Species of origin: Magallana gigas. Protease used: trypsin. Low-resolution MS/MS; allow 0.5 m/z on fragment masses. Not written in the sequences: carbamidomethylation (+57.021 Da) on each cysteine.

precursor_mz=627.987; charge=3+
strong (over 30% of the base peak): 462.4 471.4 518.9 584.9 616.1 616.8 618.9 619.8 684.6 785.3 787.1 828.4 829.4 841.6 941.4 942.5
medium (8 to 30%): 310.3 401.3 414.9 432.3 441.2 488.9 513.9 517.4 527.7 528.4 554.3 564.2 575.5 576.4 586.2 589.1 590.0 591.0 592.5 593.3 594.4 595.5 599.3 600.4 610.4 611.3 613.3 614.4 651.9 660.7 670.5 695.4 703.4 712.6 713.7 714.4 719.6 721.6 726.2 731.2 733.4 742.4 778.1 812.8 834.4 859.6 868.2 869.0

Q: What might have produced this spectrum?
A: IDKEGSPTLLNCLMYK
P(correct): 0.98

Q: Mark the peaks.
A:
b(8)^2 or y(6)^2	414.9
y(3)	441.2
b(9)^2	471.4
y(8)^2 or b(10)^2	527.7
y(4)	554.3
b(11)^2	584.9
b(6)-17	613.3
y(11)^2	670.5
y(5)	714.4
b(13)^2	721.6
b(14)^2	787.1
y(6) or b(8)	828.4
y(7)	941.4
y(7) iso1	942.5